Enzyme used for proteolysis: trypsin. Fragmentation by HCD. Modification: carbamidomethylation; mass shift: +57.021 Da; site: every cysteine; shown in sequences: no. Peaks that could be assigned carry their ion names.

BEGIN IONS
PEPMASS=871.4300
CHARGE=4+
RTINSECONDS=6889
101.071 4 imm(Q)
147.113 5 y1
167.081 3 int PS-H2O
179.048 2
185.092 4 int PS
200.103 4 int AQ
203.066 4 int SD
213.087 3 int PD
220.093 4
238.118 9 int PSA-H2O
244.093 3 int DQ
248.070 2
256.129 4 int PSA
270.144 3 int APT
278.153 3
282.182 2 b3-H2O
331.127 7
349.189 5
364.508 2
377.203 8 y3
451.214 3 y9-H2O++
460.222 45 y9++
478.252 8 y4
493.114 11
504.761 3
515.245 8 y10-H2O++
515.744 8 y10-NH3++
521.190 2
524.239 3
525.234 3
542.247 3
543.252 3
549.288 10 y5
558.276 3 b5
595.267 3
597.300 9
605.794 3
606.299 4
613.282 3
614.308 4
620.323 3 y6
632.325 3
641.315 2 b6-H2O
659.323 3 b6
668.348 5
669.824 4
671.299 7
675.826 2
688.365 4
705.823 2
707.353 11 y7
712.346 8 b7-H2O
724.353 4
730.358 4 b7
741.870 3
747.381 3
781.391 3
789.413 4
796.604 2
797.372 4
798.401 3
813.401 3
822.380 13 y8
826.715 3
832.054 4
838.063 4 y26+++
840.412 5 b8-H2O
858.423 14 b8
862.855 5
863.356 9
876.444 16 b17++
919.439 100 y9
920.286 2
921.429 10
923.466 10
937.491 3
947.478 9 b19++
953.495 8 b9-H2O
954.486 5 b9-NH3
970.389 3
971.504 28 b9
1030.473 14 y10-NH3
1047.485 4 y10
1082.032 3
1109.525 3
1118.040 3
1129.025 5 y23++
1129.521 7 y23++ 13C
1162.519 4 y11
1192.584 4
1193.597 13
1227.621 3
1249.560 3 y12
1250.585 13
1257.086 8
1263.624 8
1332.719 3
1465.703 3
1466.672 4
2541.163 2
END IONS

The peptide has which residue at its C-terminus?
The residue is lysine (K).

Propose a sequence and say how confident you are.
VSLEETAQLPSAPQGSRAAPTAASDQPDSAATTEK (99%)